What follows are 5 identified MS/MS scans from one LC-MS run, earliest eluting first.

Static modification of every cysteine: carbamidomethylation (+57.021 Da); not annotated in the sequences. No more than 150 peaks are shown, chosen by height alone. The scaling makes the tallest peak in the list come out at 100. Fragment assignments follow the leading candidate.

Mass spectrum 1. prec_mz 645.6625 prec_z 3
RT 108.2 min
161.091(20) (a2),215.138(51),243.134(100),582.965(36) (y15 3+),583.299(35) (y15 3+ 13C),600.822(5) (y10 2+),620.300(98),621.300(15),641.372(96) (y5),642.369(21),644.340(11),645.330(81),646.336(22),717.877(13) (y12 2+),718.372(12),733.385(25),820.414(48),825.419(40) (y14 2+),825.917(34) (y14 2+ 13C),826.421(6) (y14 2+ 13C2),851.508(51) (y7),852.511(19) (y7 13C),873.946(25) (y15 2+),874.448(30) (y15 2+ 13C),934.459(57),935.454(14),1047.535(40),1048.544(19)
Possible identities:
- TSPSQFSPDHPIPIQQR - 90%
Modified residues: none | Error: +0.5 ppm | From protein: Transporter, NCS1 nucleoside transporter family (PP_4921, Q88DA6) | Order taken from the database: T1-S2, S4-Q5, F6-S7, P8-H10, P11-I12, P13-R17

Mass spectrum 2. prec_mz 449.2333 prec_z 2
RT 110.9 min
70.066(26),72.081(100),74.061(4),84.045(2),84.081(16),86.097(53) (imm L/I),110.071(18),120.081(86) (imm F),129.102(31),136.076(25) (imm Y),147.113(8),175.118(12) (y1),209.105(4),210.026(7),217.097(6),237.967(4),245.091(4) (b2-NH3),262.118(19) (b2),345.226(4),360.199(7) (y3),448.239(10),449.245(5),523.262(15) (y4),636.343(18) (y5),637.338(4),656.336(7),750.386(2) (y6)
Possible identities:
- FNLYNAR - 99%
Modified residues: none | Error: +1.8 ppm | From protein: Glycine-glutamate dipeptide porin (opdP, Q88PG7) | Order taken from the database: N5-A6

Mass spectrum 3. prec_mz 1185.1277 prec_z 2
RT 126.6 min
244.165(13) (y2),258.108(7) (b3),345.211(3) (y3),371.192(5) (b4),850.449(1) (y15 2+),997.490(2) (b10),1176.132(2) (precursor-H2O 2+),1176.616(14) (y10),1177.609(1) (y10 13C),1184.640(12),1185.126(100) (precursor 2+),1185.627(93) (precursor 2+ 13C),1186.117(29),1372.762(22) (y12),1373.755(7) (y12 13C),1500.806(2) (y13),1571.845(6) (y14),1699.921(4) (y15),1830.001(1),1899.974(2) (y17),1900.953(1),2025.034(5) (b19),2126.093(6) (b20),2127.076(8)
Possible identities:
- GEAIVAEQAQPVYLRDNVATPK - 90%
Modified residues: none | Error: +0.9 ppm | From protein: tRNA threonylcarbamoyladenosine biosynthesis protein TsaB (tsaB, Q88MR3) | Order taken from the database: G1-A3, A6-E7, P11-V12, Y13-A19, P21-K22

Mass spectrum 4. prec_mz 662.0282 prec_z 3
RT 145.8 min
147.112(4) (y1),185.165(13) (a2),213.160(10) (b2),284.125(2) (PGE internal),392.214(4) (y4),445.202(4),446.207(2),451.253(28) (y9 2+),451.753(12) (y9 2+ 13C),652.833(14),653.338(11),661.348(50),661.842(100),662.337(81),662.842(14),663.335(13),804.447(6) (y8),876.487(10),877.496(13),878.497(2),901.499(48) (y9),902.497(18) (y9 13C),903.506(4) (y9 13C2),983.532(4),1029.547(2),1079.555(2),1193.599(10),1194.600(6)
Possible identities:
- VLAANLSTGQGAPGEILSASK - 90%
Modified residues: none | Error: -0.5 ppm | From protein: Methionyl-tRNA formyltransferase (fmt, Q88RR2) | Order taken from the database: V1-L2, A3-A12, G14-L17, S18-S20

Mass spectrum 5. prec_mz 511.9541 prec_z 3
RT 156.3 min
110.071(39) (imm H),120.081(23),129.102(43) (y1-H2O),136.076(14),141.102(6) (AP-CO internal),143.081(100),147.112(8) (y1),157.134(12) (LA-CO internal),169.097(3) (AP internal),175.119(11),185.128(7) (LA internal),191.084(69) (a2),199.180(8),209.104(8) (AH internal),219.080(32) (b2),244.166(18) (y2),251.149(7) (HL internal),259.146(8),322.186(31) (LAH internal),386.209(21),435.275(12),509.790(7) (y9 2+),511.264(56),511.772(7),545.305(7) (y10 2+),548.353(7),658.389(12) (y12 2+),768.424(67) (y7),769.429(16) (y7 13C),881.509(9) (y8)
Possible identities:
- SMILAHLPEINAPK - 99%
Modified residues: none | Error: +1.3 ppm | From protein: Glycosyl transferase, group 2 family protein (PP_1793, Q88LY3) | Order taken from the database: S1-M2, P8-A12

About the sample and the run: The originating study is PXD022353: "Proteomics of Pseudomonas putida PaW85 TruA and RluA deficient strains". Species: Pseudomonas putida KT2440. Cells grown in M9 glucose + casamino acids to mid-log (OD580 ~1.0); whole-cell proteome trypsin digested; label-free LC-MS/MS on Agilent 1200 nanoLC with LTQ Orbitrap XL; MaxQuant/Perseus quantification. Sample details: strain: PaW85 (KT2440 isogenic); material: whole cells; genotype: truA deletion; medium: M9 glucose + casamino acids; time: mid-log phase. The digestion used trypsin. Instrument for these spectra: LTQ Orbitrap XL.